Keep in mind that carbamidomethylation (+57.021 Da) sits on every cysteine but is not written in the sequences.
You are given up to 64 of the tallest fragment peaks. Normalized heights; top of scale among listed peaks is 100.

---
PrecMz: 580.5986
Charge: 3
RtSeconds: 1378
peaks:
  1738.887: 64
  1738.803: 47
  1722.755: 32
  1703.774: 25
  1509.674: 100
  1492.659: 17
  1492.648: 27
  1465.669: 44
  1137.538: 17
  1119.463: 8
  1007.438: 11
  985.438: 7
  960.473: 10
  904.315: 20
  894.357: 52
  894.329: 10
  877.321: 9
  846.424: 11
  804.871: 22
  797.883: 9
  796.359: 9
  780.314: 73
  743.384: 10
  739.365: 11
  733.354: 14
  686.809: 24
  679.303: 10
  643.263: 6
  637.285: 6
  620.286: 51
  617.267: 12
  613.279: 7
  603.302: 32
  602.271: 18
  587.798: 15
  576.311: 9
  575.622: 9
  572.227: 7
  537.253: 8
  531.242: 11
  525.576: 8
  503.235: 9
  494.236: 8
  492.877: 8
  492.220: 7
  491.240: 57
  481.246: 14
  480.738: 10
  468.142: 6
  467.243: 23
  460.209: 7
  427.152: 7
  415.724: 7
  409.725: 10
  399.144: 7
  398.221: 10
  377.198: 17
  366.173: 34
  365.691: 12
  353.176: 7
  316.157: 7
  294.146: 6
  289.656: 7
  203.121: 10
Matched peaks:
- 377.20: y3 +MAR
- 491.24: y4 +N
- 620.29: y5 +E
- 780.31: y6 +C
- 894.36: y7 +N
- 1007.44: y8 +L
- 686.81: y11++ +VHE
- 1509.67: y12 +H
- 804.87: y13++ +V
- 467.24: b4
- 733.35: b6 +HE
- 846.42: b7 +L
- 960.47: b8 +N
- 480.74: b8++
- 602.27: y5-H2O
- 877.32: y7-NH3
- 1119.46: y9-NH3
- 1492.65: y12-NH3
- 796.36: y13-NH3++
- 203.12: a2
- 494.24: int HELN
- 503.24: int HVHE
Ranking:
* MVHVHELNCENMAR (confidence 99%)
PTMs: only the fixed ones; Chemical formula: C70H114N24O22S3; Error: +2.2 ppm; Matched intensity: 48%; Bonds covered: 10 of 13; Neutral mass: 1738.774 Da; Stretches of unproven order: H5-E6, M12-R14

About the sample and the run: Organism of origin: Adineta vaga. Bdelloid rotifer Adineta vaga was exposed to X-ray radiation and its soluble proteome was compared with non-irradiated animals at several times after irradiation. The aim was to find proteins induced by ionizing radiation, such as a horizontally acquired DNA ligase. Conditions of this sample: material: whole animal soluble protein extract. Digestion: trypsin. Acquisition was done on timsTOF Pro.